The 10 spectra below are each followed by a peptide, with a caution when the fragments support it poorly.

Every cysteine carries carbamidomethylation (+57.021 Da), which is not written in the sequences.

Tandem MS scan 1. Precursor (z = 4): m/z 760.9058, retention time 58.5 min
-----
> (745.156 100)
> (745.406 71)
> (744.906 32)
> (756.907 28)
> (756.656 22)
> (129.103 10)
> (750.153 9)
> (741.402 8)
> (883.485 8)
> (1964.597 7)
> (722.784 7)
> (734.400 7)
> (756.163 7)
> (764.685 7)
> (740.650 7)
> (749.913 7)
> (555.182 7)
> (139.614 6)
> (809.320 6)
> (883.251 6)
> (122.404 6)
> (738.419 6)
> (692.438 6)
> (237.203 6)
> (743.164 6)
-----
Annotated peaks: no ion series assigned
Possible peptides: no peptide assigned

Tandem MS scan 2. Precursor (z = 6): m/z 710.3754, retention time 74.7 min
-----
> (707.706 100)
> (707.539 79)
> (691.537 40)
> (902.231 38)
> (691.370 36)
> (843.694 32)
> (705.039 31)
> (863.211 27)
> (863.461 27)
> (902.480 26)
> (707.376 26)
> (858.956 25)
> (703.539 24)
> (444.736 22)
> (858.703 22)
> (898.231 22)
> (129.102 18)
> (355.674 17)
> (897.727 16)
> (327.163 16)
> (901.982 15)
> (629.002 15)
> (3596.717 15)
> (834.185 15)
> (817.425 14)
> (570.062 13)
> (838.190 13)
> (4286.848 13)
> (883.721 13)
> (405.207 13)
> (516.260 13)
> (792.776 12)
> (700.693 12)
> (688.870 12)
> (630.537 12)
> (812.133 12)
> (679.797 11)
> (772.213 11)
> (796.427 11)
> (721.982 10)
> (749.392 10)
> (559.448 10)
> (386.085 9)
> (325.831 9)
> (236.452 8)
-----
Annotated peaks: 327.163 (b5 2+), 355.674 (b6 2+), 405.207 (b7 2+), 444.736 (y6 2+), 516.260 (b4), 707.376 (y17 3+), 707.539 (parent-NH3 6+), 707.706 (parent-NH3 6+ iso1), 817.425 (b14-H2O 2+)
Possible peptides:
* DRMIHGVVTTKQERQSDRLRLYNLSSVGEEREWLR (prob. 0.60)

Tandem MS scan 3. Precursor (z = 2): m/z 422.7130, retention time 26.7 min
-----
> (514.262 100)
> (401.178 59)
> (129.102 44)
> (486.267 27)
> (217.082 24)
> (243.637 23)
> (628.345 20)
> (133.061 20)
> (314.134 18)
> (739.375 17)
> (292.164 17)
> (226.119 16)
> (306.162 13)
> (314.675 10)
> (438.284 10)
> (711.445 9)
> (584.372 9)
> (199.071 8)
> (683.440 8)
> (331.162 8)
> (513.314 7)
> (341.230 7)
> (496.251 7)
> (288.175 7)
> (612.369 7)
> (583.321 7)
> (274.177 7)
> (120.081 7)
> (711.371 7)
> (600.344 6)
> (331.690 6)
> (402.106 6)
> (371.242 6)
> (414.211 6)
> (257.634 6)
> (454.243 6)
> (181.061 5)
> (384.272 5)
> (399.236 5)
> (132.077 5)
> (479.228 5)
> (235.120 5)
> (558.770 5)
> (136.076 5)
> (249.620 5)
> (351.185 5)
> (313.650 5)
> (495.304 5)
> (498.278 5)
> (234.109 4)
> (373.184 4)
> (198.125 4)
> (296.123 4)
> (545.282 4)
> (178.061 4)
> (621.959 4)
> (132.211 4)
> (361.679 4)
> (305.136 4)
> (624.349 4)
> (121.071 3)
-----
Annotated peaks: 198.125 (int PQ-CO), 217.082 (a2), 226.119 (int PQ), 234.109 (y2), 257.634 (b4 2+), 292.164 (y5-NH3 2+), 306.162 (b5 2+), 314.134 (y3-NH3), 331.162 (y3), 361.679 (b6-NH3 2+), 373.184 (a3), 399.236 (int ERL), 401.178 (b3), 486.267 (a4), 495.304 (int RLPQ), 496.251 (b4-H2O), 514.262 (b4), 583.321 (y5-NH3), 600.344 (y5), 739.375 (b6)
Possible peptides:
* DERLPQS (prob. 0.90)

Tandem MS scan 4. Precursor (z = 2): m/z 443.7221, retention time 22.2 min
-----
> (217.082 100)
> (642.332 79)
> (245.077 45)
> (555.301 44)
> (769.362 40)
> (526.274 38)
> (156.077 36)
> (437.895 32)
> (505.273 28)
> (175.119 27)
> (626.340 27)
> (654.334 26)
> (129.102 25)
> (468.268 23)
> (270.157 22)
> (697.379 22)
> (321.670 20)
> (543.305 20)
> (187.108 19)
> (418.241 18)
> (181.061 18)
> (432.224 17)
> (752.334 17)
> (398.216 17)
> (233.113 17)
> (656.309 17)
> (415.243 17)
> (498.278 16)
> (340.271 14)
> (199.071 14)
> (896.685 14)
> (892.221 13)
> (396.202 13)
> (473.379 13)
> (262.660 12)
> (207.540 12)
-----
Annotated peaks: 233.113 (y2), 270.157 (b2), 398.216 (b3), 498.278 (a4), 526.274 (b4), 626.340 (a5), 654.334 (b5), 752.334 (b6-NH3), 769.362 (b6)
Possible peptides:
* [Acetyl]-ARQQQDV (prob. 0.90)

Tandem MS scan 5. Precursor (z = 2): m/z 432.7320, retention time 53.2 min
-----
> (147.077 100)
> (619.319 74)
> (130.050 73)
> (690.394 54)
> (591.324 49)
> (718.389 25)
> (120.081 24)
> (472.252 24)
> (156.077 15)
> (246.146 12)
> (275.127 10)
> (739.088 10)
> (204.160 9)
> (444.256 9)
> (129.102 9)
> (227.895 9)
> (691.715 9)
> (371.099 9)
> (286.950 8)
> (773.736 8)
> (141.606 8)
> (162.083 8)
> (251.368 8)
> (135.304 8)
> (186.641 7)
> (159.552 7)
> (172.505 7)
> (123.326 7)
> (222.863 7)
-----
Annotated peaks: no ion series assigned
Possible peptides: not identified

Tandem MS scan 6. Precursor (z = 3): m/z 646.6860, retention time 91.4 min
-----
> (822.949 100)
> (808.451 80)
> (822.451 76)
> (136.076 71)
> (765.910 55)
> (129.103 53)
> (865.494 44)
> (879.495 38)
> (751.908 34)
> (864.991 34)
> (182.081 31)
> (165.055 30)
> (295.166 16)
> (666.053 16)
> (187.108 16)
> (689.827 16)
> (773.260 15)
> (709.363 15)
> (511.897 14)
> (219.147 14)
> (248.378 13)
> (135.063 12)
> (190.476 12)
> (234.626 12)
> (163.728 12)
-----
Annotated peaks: 136.076 (immonium Y), 182.081 (y1), 295.166 (y2), 709.363 (b14 2+), 765.910 (b15 2+), 822.451 (b16 2+), 822.949 (b16 2+ iso1)
Possible peptides:
* DAAARAAVVYRDGTLLLY (prob. 0.60)

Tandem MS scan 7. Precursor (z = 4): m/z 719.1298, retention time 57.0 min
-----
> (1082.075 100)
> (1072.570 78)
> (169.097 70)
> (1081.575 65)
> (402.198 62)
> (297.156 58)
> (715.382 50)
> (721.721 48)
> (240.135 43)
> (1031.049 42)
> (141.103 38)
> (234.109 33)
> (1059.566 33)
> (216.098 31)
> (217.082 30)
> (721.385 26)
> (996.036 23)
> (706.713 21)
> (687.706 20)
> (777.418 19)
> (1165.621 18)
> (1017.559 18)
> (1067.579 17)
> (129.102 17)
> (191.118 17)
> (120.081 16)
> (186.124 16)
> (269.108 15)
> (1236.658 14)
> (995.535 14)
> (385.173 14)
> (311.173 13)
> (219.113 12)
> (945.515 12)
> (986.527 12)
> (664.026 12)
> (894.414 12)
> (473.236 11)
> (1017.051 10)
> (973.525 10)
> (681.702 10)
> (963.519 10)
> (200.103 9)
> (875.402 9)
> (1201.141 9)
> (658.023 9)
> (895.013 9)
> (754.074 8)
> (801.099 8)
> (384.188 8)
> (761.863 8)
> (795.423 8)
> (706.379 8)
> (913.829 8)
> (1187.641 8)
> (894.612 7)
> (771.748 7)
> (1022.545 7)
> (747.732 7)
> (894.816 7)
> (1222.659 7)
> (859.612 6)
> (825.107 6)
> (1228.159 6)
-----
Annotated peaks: no ion series assigned
Possible peptides: no confident match

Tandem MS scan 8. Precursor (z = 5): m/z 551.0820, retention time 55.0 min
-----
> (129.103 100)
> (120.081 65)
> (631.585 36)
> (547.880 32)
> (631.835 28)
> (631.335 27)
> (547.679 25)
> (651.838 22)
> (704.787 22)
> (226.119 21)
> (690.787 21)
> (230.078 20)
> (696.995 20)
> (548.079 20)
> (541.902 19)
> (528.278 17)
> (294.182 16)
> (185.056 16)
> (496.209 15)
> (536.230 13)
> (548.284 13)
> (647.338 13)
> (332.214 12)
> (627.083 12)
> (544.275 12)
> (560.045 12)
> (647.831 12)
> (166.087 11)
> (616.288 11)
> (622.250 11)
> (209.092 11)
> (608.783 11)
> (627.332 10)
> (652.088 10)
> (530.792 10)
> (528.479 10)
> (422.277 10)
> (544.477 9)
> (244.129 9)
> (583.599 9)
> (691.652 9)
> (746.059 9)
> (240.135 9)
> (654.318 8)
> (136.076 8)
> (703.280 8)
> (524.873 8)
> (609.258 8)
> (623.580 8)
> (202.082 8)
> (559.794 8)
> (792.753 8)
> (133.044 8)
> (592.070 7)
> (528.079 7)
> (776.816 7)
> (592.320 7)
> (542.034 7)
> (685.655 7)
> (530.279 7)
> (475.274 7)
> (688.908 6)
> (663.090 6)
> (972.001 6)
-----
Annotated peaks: 120.081 (immonium F), 133.044 (immonium C(cam)), 166.087 (y1), 202.082 (a2), 230.078 (b2), 294.182 (y2), 332.214 (y5 2+), 422.277 (y3), 528.079 (y22 5+), 528.278 (y22 5+ iso1), 528.479 (y22 5+ iso2), 547.679 (parent-NH3 5+), 547.880 (parent-NH3 5+ iso1), 548.079 (parent-NH3 5+ iso2), 548.284 (parent-NH3 5+ iso3), 608.783 (b11 2+), 616.288 (b16 3+), 627.332 (y15 3+), 696.995 (b18 3+), 746.059 (y18 3+)
Possible peptides:
* DNSAKARESQECSQRVLELQKKF (prob. 0.90)

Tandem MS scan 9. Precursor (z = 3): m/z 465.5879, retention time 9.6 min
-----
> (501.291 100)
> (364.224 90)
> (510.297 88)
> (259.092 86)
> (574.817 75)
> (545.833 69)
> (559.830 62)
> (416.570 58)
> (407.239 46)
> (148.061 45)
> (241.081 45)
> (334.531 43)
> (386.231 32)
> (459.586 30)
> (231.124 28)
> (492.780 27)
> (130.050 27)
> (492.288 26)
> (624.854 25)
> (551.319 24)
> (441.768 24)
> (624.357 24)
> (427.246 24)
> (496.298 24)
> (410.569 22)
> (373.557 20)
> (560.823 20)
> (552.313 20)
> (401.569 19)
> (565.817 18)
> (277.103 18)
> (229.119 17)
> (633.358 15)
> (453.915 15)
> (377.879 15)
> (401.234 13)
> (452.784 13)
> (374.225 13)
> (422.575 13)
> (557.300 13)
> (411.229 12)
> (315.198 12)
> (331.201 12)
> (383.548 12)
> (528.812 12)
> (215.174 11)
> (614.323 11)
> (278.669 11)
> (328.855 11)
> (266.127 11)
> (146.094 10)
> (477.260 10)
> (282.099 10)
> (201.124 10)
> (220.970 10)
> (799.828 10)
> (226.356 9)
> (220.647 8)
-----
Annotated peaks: 130.050 (y1-H2O), 148.061 (y1), 259.092 (y2-H2O), 277.103 (y2), 278.669 (b4 2+), 427.246 (y10 3+), 441.768 (b7 2+), 459.586 (parent-H2O 3+), 501.291 (b8-H2O 2+), 510.297 (b8 2+), 551.319 (b9-NH3 2+), 559.830 (b9 2+), 624.357 (b10 2+), 624.854 (b10 2+ iso1)
Possible peptides:
* DRKRTPKHVEE (prob. 0.95)

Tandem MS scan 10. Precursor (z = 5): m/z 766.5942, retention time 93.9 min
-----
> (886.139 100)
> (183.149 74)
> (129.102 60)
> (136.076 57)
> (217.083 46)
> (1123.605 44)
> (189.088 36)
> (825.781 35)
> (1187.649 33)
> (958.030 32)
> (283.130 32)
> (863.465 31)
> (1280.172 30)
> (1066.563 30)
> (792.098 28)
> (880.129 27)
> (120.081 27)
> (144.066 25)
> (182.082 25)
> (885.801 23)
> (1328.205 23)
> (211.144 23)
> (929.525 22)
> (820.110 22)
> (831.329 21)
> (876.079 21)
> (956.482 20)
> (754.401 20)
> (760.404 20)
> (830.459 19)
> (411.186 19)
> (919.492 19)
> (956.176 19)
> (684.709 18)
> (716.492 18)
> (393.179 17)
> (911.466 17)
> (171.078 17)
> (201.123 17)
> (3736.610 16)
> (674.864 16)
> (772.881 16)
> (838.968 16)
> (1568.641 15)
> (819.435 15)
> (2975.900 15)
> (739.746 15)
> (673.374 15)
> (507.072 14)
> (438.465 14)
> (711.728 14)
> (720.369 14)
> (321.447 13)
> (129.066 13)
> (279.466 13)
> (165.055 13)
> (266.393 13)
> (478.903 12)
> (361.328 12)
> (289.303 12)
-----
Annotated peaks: no ion series assigned
Possible peptides: not identified

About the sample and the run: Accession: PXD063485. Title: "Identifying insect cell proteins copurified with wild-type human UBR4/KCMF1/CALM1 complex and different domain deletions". This sample is of Trichoplusia ni origin. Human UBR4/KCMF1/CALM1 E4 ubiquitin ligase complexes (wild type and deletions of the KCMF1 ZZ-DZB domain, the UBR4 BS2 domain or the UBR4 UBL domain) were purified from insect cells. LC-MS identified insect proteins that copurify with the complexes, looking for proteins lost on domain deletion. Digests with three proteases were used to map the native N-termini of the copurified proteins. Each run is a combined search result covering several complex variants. Sample conditions: strain: High Five cells; material: purified recombinant human UBR4/KCMF1/CALM1 complex with copurified insect proteins; extract: HisTrap affinity and size-exclusion purification. Digestion protease: Asp-N. Tandem mass spectra were obtained on Orbitrap Exploris 480 by means of HCD fragmentation.